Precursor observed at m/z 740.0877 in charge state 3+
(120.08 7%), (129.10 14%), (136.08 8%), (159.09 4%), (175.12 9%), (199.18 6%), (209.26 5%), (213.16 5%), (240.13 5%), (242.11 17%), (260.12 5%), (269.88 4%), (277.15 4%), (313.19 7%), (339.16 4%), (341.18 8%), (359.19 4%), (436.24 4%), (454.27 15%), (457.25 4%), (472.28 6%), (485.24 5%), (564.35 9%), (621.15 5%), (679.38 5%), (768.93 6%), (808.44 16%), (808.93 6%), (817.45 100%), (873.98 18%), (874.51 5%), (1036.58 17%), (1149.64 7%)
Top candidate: TGTVLIPGTTQLTQKDILYR
Posterior probability: 99%
Theoretical neutral mass: 2217.2369 Da | Precursor mass error: +2.0 ppm | Explained intensity: 76% | Bonds covered: 9 of 19 | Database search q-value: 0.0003 | Protein match: Acyl-coenzyme A synthetase ACSM3, mitochondrial (ACSM3, Q53FZ2) | Location: 143-162 | Taxon: Homo sapiens | Order not fixed by the main ion series: T1-T3, G8-L12, T13-K15, I17-Y19
Annotated peaks:
(120.08 7%) n/a, (129.10 14%) n/a, (136.08 8%) immonium Y, (159.09 4%) n/a, (175.12 9%) y1, (199.18 6%) n/a, (209.26 5%) n/a, (213.16 5%) internal-VL, (240.13 5%) n/a, (242.11 17%) b3-H2O, (260.12 5%) b3, (269.88 4%) n/a, (277.15 4%) internal-LY, (313.19 7%) n/a, (339.16 4%) n/a, (341.18 8%) b4-H2O, (359.19 4%) b4, (436.24 4%) n/a, (454.27 15%) b5-H2O, (457.25 4%) n/a, (472.28 6%) b5, (485.24 5%) internal-PGTTQ, (564.35 9%) y4, (621.15 5%) n/a, (679.38 5%) y5, (768.93 6%) y13^2+, (808.44 16%) y14-H2O^2+, (808.93 6%) y14-NH3^2+, (817.45 100%) y14^2+, (873.98 18%) y15^2+, (874.51 5%) n/a, (1036.58 17%) y8, (1149.64 7%) n/a

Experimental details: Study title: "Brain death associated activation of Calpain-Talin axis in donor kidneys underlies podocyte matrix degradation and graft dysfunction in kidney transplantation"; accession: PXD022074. The sample derives from Homo sapiens. Conditions of this sample: run type: fraction series; material: kidney cortex biopsy, pooled; fraction: gel slice 12. Enzymatic digestion was performed using trypsin. The instrument used was Q Exactive HF.